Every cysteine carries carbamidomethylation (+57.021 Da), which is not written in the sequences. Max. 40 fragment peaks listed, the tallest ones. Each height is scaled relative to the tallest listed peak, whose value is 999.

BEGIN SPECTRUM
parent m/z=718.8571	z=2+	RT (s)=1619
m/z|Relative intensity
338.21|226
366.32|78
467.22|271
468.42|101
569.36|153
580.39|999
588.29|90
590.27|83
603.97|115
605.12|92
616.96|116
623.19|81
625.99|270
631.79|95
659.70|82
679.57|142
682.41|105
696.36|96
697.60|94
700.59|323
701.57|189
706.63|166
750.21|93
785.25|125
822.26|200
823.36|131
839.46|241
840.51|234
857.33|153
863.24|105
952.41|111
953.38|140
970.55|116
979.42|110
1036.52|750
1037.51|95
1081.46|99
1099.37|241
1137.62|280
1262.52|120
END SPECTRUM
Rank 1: GELTGDNAVIEYR (confident)
Modifications: none; Chemical formula: C61H97N17O23; Mass error: +3.7 ppm; Bond coverage: 10 of 12; Protein: MORN repeat (Tb03.26J7.480, Q580L5); Position in protein: 276-288; Taxon: Trypanosoma brucei; Observed mass: 1435.700 Da
Matched peaks: 338.21 y2 +YR | 467.22 y3 +E | 580.39 y4 +I | 679.57 y5 +V | 750.21 y6 +A | 979.42 y8 +DN | 1036.52 y9 +G | 1137.62 y10 +T | 569.36 y10 2+ | 625.99 y11 2+ +L | 857.33 b9 | 970.55 b10 +I | 1099.37 b11 +E | 1262.52 b12 +Y | 839.46 b9-H2O | 952.41 b10-H2O | 953.38 b10-NH3 | 1081.46 b11-H2O | 1037.51 y9 iso1

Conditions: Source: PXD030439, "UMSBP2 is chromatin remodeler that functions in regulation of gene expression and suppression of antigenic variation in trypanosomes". Source organism: Trypanosoma brucei. Recorded for this sample: material: cell lysate; treatment: affinity pull-down with TbUMSBP2 bait; extract: high-salt eluate, SDS-PAGE gel band, tryptic digest. Digest: trypsin. Spectra were acquired by CID fragmentation; the instrument was LTQ Orbitrap. The fragment scans are low resolution (about ±0.5 m/z).